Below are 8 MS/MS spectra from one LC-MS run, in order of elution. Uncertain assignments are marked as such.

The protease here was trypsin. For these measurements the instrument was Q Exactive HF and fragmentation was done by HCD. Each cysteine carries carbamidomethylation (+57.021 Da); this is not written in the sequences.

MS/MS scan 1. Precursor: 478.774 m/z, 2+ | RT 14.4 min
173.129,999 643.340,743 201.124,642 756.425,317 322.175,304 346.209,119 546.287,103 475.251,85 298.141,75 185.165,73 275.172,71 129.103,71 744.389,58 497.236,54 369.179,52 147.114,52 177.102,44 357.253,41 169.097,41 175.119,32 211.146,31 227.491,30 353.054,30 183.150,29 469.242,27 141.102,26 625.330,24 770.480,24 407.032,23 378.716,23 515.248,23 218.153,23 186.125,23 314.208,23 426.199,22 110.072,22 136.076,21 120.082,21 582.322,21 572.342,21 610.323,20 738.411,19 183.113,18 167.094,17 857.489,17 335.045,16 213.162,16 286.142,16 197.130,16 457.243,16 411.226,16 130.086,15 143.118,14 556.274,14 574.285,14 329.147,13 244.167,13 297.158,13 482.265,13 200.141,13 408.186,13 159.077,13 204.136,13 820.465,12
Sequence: TVLPAEAGAK
Estimated confidence: 99%
Formula: C42H73N11O14
Annotated peaks:
173.129,999[a2] 643.340,743[y7] 201.124,642[b2] 756.425,317[y8] 322.175,304[y7^2+] 346.209,119[y4] 546.287,103[y6] 475.251,85[y5] 298.141,75[PAE internal] 185.165,73[VL-CO internal] 275.172,71[y3] 129.103,71[y1-H2O] 744.389,58[unassigned] 497.236,54[PAEAGA internal] 369.179,52[PAEA internal] 147.114,52[y1] 177.102,44[unassigned] 357.253,41[unassigned] 169.097,41[PA internal] 175.119,32[unassigned] 211.146,31[LP internal] 227.491,30[unassigned] 353.054,30[unassigned] 183.150,29[LP-CO internal] 469.242,27[unassigned] 141.102,26[PA-CO internal] 625.330,24[y7-H2O] 770.480,24[unassigned] 407.032,23[unassigned] 378.716,23[y8^2+] 515.248,23[unassigned] 218.153,23[y2] 186.125,23[unassigned] 314.208,23[b3] 426.199,22[PAEAG internal] 110.072,22[unassigned] 136.076,21[unassigned] 120.082,21[unassigned] 582.322,21[unassigned] 572.342,21[unassigned] 610.323,20[unassigned] 738.411,19[y8-H2O] 183.113,18[b2-H2O] 167.094,17[unassigned] 857.489,17[unassigned] 335.045,16[unassigned] 213.162,16[VL internal] 286.142,16[unassigned] 197.130,16[unassigned] 457.243,16[y5-H2O] 411.226,16[LPAE internal] 130.086,15[y1-NH3] 143.118,14[unassigned] 556.274,14[unassigned] 574.285,14[unassigned] 329.147,13[AEAG internal] 244.167,13[unassigned] 297.158,13[unassigned] 482.265,13[unassigned] 200.141,13[y2-H2O] 408.186,13[unassigned] 159.077,13[unassigned] 204.136,13[unassigned] 820.465,12[unassigned]

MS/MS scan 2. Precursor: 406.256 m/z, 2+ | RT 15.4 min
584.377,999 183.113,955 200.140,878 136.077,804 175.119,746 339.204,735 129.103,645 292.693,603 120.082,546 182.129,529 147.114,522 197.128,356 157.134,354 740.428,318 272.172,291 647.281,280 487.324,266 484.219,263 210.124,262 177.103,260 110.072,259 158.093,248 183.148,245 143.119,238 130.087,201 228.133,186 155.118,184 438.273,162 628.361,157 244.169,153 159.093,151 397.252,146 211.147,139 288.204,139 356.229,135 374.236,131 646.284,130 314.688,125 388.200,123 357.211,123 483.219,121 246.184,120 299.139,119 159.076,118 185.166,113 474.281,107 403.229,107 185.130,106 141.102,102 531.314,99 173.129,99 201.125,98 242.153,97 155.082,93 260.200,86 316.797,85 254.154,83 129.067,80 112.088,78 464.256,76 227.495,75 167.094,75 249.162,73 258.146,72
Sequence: QVPLQVK
Estimated confidence: 75%
Annotated peaks:
584.377,999[y5] 183.113,955[unassigned] 200.140,878[a2] 136.077,804[unassigned] 175.119,746[unassigned] 339.204,735[PLQ internal] 129.103,645[y1-H2O] 292.693,603[y5^2+] 120.082,546[unassigned] 182.129,529[unassigned] 147.114,522[y1] 197.128,356[unassigned] 157.134,354[unassigned] 740.428,318[unassigned] 272.172,291[unassigned] 647.281,280[unassigned] 487.324,266[y4] 484.219,263[unassigned] 210.124,262[b2-H2O] 177.103,260[unassigned] 110.072,259[unassigned] 158.093,248[unassigned] 183.148,245[unassigned] 143.119,238[unassigned] 130.087,201[y1-NH3] 228.133,186[b2] 155.118,184[unassigned] 438.273,162[b4] 628.361,157[unassigned] 244.169,153[y4^2+] 159.093,151[unassigned] 397.252,146[parent-H2O^2+] 211.147,139[unassigned] 288.204,139[unassigned] 356.229,135[y3-H2O] 374.236,131[y3] 646.284,130[unassigned] 314.688,125[unassigned] 388.200,123[unassigned] 357.211,123[y3-NH3] 483.219,121[unassigned] 246.184,120[y2] 299.139,119[unassigned] 159.076,118[unassigned] 185.166,113[unassigned] 474.281,107[unassigned] 403.229,107[unassigned] 185.130,106[unassigned] 141.102,102[unassigned] 531.314,99[unassigned] 173.129,99[unassigned] 201.125,98[unassigned] 242.153,97[unassigned] 155.082,93[unassigned] 260.200,86[unassigned] 316.797,85[unassigned] 254.154,83[unassigned] 129.067,80[unassigned] 112.088,78[unassigned] 464.256,76[unassigned] 227.495,75[unassigned] 167.094,75[unassigned] 249.162,73[unassigned] 258.146,72[unassigned]

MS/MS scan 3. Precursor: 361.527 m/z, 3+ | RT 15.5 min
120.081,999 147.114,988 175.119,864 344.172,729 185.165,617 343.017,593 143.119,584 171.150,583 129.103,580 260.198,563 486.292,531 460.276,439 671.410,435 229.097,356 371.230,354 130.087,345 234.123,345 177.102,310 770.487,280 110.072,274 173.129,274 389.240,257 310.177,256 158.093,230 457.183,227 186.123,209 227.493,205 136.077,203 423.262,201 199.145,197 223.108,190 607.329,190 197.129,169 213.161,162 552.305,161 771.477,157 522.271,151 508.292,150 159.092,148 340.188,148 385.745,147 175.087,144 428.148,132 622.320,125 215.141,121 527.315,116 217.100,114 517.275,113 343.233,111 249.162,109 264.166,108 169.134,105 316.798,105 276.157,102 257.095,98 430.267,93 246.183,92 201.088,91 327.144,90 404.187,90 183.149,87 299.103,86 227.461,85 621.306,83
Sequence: HFDGVPSPVK
Estimated confidence: 80%
Annotated peaks:
120.081,999[imm. F] 147.114,988[y1] 175.119,864[unassigned] 344.172,729[unassigned] 185.165,617[unassigned] 343.017,593[unassigned] 143.119,584[unassigned] 171.150,583[unassigned] 129.103,580[y1-H2O] 260.198,563[unassigned] 486.292,531[unassigned] 460.276,439[unassigned] 671.410,435[unassigned] 229.097,356[b4^2+] 371.230,354[unassigned] 130.087,345[y1-NH3] 234.123,345[unassigned] 177.102,310[unassigned] 770.487,280[unassigned] 110.072,274[imm. H] 173.129,274[unassigned] 389.240,257[unassigned] 310.177,256[unassigned] 158.093,230[unassigned] 457.183,227[b4] 186.123,209[unassigned] 227.493,205[unassigned] 136.077,203[unassigned] 423.262,201[unassigned] 199.145,197[unassigned] 223.108,190[unassigned] 607.329,190[unassigned] 197.129,169[unassigned] 213.161,162[unassigned] 552.305,161[unassigned] 771.477,157[unassigned] 522.271,151[unassigned] 508.292,150[unassigned] 159.092,148[unassigned] 340.188,148[unassigned] 385.745,147[unassigned] 175.087,144[unassigned] 428.148,132[unassigned] 622.320,125[unassigned] 215.141,121[unassigned] 527.315,116[y5] 217.100,114[unassigned] 517.275,113[unassigned] 343.233,111[y3] 249.162,109[unassigned] 264.166,108[y5^2+] 169.134,105[unassigned] 316.798,105[unassigned] 276.157,102[unassigned] 257.095,98[unassigned] 430.267,93[y4] 246.183,92[y2] 201.088,91[unassigned] 327.144,90[unassigned] 404.187,90[unassigned] 183.149,87[unassigned] 299.103,86[unassigned] 227.461,85[unassigned] 621.306,83[unassigned]

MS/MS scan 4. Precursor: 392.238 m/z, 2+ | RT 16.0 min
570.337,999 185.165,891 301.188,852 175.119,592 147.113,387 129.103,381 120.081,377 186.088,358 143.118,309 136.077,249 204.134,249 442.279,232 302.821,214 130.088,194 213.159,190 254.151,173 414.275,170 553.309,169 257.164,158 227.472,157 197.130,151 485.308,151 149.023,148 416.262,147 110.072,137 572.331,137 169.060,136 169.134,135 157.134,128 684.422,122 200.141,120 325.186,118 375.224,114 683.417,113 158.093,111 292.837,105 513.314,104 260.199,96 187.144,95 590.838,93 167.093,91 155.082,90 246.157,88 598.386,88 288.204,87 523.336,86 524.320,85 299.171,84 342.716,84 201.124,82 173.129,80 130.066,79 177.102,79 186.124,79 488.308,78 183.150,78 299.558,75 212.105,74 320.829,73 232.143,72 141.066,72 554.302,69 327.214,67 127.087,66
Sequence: ANIALPGK
Estimated confidence: 95%
Formula: C35H62N10O10
Annotated peaks:
570.337,999[unassigned] 185.165,891[unassigned] 301.188,852[y3] 175.119,592[unassigned] 147.113,387[y1] 129.103,381[y1-H2O] 120.081,377[unassigned] 186.088,358[b2] 143.118,309[unassigned] 136.077,249[unassigned] 204.134,249[y2] 442.279,232[unassigned] 302.821,214[unassigned] 130.088,194[y1-NH3] 213.159,190[unassigned] 254.151,173[unassigned] 414.275,170[y4] 553.309,169[unassigned] 257.164,158[unassigned] 227.472,157[unassigned] 197.130,151[unassigned] 485.308,151[y5] 149.023,148[unassigned] 416.262,147[unassigned] 110.072,137[unassigned] 572.331,137[unassigned] 169.060,136[b2-NH3] 169.134,135[unassigned] 157.134,128[unassigned] 684.422,122[unassigned] 200.141,120[unassigned] 325.186,118[unassigned] 375.224,114[unassigned] 683.417,113[unassigned] 158.093,111[a2] 292.837,105[unassigned] 513.314,104[unassigned] 260.199,96[unassigned] 187.144,95[unassigned] 590.838,93[unassigned] 167.093,91[unassigned] 155.082,90[unassigned] 246.157,88[unassigned] 598.386,88[y6] 288.204,87[unassigned] 523.336,86[unassigned] 524.320,85[unassigned] 299.171,84[b3] 342.716,84[unassigned] 201.124,82[unassigned] 173.129,80[unassigned] 130.066,79[unassigned] 177.102,79[unassigned] 186.124,79[y2-H2O] 488.308,78[unassigned] 183.150,78[unassigned] 299.558,75[unassigned] 212.105,74[unassigned] 320.829,73[unassigned] 232.143,72[unassigned] 141.066,72[unassigned] 554.302,69[unassigned] 327.214,67[unassigned] 127.087,66[unassigned]

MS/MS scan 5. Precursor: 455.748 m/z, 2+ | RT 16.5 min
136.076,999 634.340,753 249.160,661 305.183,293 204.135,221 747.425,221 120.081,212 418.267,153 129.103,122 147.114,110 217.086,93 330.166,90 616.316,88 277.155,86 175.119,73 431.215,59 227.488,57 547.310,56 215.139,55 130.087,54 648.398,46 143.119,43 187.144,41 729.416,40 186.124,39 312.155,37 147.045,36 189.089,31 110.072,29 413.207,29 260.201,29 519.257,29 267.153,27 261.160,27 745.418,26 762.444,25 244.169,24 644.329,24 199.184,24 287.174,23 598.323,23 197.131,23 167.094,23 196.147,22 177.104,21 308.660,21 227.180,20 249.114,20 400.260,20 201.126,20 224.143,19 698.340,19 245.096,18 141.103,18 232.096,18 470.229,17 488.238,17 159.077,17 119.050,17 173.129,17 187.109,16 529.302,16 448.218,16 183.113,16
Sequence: YLSELTGK
Estimated confidence: 99%
Formula: C41H67N9O14
Annotated peaks:
136.076,999[imm. Y] 634.340,753[y6] 249.160,661[a2] 305.183,293[y3] 204.135,221[y2] 747.425,221[y7] 120.081,212[unassigned] 418.267,153[y4] 129.103,122[y1-H2O] 147.114,110[y1] 217.086,93[unassigned] 330.166,90[LSE internal] 616.316,88[unassigned] 277.155,86[b2] 175.119,73[unassigned] 431.215,59[SELT internal] 227.488,57[unassigned] 547.310,56[y5] 215.139,55[LT internal] 130.087,54[y1-NH3] 648.398,46[unassigned] 143.119,43[unassigned] 187.144,41[LT-CO internal] 729.416,40[y7-H2O] 186.124,39[y2-H2O] 312.155,37[LSE-H2O internal] 147.045,36[unassigned] 189.089,31[unassigned] 110.072,29[unassigned] 413.207,29[unassigned] 260.201,29[unassigned] 519.257,29[unassigned] 267.153,27[unassigned] 261.160,27[unassigned] 745.418,26[unassigned] 762.444,25[unassigned] 244.169,24[unassigned] 644.329,24[unassigned] 199.184,24[unassigned] 287.174,23[y3-H2O] 598.323,23[unassigned] 197.131,23[LT-H2O internal] 167.094,23[unassigned] 196.147,22[unassigned] 177.104,21[unassigned] 308.660,21[unassigned] 227.180,20[unassigned] 249.114,20[unassigned] 400.260,20[y4-H2O] 201.126,20[y4-NH3^2+] 224.143,19[unassigned] 698.340,19[unassigned] 245.096,18[unassigned] 141.103,18[unassigned] 232.096,18[unassigned] 470.229,17[unassigned] 488.238,17[unassigned] 159.077,17[TG internal] 119.050,17[unassigned] 173.129,17[unassigned] 187.109,16[y2-NH3] 529.302,16[y5-H2O] 448.218,16[unassigned] 183.113,16[unassigned]

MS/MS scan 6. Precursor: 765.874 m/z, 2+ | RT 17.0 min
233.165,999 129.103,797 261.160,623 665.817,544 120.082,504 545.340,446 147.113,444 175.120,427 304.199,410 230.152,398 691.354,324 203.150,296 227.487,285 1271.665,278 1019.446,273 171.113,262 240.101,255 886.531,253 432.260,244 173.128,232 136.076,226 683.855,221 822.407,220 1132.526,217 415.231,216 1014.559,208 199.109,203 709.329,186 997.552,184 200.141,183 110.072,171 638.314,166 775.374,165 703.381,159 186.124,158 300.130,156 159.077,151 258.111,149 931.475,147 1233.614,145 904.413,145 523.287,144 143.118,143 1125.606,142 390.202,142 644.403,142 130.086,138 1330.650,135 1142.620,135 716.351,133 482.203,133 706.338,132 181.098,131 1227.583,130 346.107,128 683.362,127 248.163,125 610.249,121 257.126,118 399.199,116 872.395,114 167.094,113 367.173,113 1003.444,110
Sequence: LSPTIDEHDFQTK
Estimated confidence: 99%
Formula: C67H103N17O24
Annotated peaks:
233.165,999[unassigned] 129.103,797[y1-H2O] 261.160,623[unassigned] 665.817,544[y11^2+] 120.082,504[imm. F] 545.340,446[unassigned] 147.113,444[y1] 175.120,427[unassigned] 304.199,410[unassigned] 230.152,398[y2-H2O] 691.354,324[unassigned] 203.150,296[unassigned] 227.487,285[unassigned] 1271.665,278[unassigned] 1019.446,273[y8] 171.113,262[unassigned] 240.101,255[unassigned] 886.531,253[unassigned] 432.260,244[unassigned] 173.128,232[a2] 136.076,226[unassigned] 683.855,221[unassigned] 822.407,220[unassigned] 1132.526,217[y9] 415.231,216[unassigned] 1014.559,208[unassigned] 199.109,203[unassigned] 709.329,186[y12^2+] 997.552,184[unassigned] 200.141,183[unassigned] 110.072,171[imm. H] 638.314,166[y5] 775.374,165[y6] 703.381,159[unassigned] 186.124,158[unassigned] 300.130,156[unassigned] 159.077,151[unassigned] 258.111,149[unassigned] 931.475,147[unassigned] 1233.614,145[unassigned] 904.413,145[y7] 523.287,144[y4] 143.118,143[unassigned] 1125.606,142[unassigned] 390.202,142[unassigned] 644.403,142[unassigned] 130.086,138[y1-NH3] 1330.650,135[y11] 1142.620,135[unassigned] 716.351,133[unassigned] 482.203,133[unassigned] 706.338,132[unassigned] 181.098,131[unassigned] 1227.583,130[unassigned] 346.107,128[unassigned] 683.362,127[unassigned] 248.163,125[y2] 610.249,121[unassigned] 257.126,118[unassigned] 399.199,116[unassigned] 872.395,114[unassigned] 167.094,113[unassigned] 367.173,113[unassigned] 1003.444,110[unassigned]

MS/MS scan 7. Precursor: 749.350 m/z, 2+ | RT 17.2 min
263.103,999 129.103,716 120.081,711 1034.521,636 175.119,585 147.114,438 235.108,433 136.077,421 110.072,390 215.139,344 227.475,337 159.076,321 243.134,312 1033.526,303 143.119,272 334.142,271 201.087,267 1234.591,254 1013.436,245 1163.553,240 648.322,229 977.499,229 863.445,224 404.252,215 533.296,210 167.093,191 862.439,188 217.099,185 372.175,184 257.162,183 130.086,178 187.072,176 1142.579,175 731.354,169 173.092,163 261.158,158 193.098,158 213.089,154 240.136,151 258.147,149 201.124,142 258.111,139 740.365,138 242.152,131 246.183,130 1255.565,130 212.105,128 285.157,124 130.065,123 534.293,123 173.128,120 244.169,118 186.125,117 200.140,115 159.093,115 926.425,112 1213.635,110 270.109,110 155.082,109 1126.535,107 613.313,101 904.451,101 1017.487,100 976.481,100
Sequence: LEEISESYDGVEK
Estimated confidence: 80%
Annotated peaks:
263.103,999[unassigned] 129.103,716[y1-H2O] 120.081,711[unassigned] 1034.521,636[unassigned] 175.119,585[unassigned] 147.114,438[y1] 235.108,433[unassigned] 136.077,421[imm. Y] 110.072,390[unassigned] 215.139,344[a2] 227.475,337[unassigned] 159.076,321[unassigned] 243.134,312[b2] 1033.526,303[unassigned] 143.119,272[unassigned] 334.142,271[unassigned] 201.087,267[unassigned] 1234.591,254[unassigned] 1013.436,245[y9] 1163.553,240[unassigned] 648.322,229[unassigned] 977.499,229[unassigned] 863.445,224[unassigned] 404.252,215[unassigned] 533.296,210[unassigned] 167.093,191[unassigned] 862.439,188[unassigned] 217.099,185[unassigned] 372.175,184[b3] 257.162,183[unassigned] 130.086,178[y1-NH3] 187.072,176[unassigned] 1142.579,175[unassigned] 731.354,169[unassigned] 173.092,163[unassigned] 261.158,158[unassigned] 193.098,158[unassigned] 213.089,154[unassigned] 240.136,151[unassigned] 258.147,149[y2-H2O] 201.124,142[unassigned] 258.111,139[unassigned] 740.365,138[unassigned] 242.152,131[unassigned] 246.183,130[unassigned] 1255.565,130[y11] 212.105,128[unassigned] 285.157,124[unassigned] 130.065,123[unassigned] 534.293,123[unassigned] 173.128,120[unassigned] 244.169,118[unassigned] 186.125,117[unassigned] 200.140,115[unassigned] 159.093,115[unassigned] 926.425,112[y8] 1213.635,110[unassigned] 270.109,110[unassigned] 155.082,109[unassigned] 1126.535,107[y10] 613.313,101[unassigned] 904.451,101[unassigned] 1017.487,100[unassigned] 976.481,100[unassigned]

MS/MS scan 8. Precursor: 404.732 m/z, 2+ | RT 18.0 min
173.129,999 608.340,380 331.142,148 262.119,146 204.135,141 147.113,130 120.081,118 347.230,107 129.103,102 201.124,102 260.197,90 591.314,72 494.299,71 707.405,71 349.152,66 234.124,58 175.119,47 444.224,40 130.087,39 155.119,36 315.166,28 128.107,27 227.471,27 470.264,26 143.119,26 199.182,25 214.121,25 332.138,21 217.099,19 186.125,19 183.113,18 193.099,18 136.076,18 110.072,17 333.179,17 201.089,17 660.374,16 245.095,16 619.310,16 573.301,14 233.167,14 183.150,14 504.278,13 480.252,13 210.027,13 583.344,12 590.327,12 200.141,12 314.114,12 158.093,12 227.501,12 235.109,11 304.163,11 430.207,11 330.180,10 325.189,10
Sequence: TVNFSIK
Estimated confidence: 95%
Formula: C37H61N9O11
Annotated peaks:
173.129,999[a2] 608.340,380[y5] 331.142,148[NFS-H2O internal] 262.119,146[NF internal] 204.135,141[unassigned] 147.113,130[y1] 120.081,118[imm. F] 347.230,107[y3] 129.103,102[y1-H2O] 201.124,102[b2] 260.197,90[y2] 591.314,72[y5-NH3] 494.299,71[y4] 707.405,71[y6] 349.152,66[NFS internal] 234.124,58[NF-CO internal] 175.119,47[unassigned] 444.224,40[b4-H2O] 130.087,39[y1-NH3] 155.119,36[unassigned] 315.166,28[b3] 128.107,27[unassigned] 227.471,27[unassigned] 470.264,26[unassigned] 143.119,26[unassigned] 199.182,25[unassigned] 214.121,25[unassigned] 332.138,21[unassigned] 217.099,19[FS-H2O internal] 186.125,19[unassigned] 183.113,18[b2-H2O] 193.099,18[unassigned] 136.076,18[unassigned] 110.072,17[unassigned] 333.179,17[unassigned] 201.089,17[unassigned] 660.374,16[unassigned] 245.095,16[unassigned] 619.310,16[unassigned] 573.301,14[unassigned] 233.167,14[unassigned] 183.150,14[unassigned] 504.278,13[unassigned] 480.252,13[unassigned] 210.027,13[unassigned] 583.344,12[unassigned] 590.327,12[y5-H2O] 200.141,12[unassigned] 314.114,12[unassigned] 158.093,12[unassigned] 227.501,12[unassigned] 235.109,11[FS internal] 304.163,11[unassigned] 430.207,11[unassigned] 330.180,10[unassigned] 325.189,10[unassigned]